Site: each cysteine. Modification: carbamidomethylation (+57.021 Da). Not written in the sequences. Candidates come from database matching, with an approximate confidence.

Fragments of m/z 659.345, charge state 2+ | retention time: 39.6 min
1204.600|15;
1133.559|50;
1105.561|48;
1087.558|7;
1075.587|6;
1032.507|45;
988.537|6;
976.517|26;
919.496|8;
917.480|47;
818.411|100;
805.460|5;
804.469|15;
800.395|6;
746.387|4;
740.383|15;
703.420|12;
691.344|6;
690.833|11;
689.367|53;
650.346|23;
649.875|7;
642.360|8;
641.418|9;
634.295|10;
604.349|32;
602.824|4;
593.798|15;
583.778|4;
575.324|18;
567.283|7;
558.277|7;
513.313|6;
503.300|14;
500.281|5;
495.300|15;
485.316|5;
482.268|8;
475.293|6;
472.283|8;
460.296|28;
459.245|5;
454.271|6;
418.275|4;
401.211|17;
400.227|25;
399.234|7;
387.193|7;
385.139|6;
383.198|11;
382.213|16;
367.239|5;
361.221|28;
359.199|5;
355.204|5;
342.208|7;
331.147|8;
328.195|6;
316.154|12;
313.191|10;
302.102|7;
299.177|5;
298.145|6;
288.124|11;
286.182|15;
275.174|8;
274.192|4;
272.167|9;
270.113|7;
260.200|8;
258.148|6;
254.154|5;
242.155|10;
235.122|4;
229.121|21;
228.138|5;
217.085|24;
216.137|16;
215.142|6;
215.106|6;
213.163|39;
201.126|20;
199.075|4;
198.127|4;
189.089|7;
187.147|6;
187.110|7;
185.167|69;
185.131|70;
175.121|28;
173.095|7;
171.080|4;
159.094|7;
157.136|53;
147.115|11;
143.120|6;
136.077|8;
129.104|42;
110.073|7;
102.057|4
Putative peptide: LATDVENDVSVR 99%
Theoretical neutral mass: 1316.6572 Da
Share of listed intensity explained: 54%
Cleavages seen: 11 of 11
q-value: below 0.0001
Neutral mass: 1316.675 Da
Order taken from the database: none
Peak identities: imm E (102.057); a2 (157.136); internal AT (173.095); y1 (175.121); b2 (185.131); internal VS (187.110); internal TD-CO (189.089); internal TD-H2O (199.075); internal VE-CO (201.126); internal DV (215.106); internal TD (217.085); internal VE (229.121); internal ATD-H2O (270.113); y2 (274.192); b3 (286.182); internal ATD (288.124); internal TDV-H2O (298.145); internal TDV (316.154); y3 (361.221); b4-H2O (383.198); internal ATDV (387.193); b4 (401.211); y8 2+ (459.245); y4 (460.296); a5 (472.283); b5-H2O (482.268); b5 (500.281); y10-H2O 2+ (558.277); y10 2+ (567.283); y5 (575.324); y11-H2O 2+ (593.798); parent-H2O 2+ (650.346); y6 (689.367); y7-H2O (800.395); y7 (818.411); y8 (917.480); y9 (1032.507); y10 (1133.559); y11 (1204.600)

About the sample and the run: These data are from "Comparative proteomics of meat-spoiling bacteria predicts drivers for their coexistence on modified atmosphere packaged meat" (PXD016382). Recorded for this sample: material: bacterial cells; medium: meat simulation medium; time: exponential growth phase. Proteins were cut into peptides with trypsin. Instrument used: Q Exactive HF-X. Fragmentation used: HCD.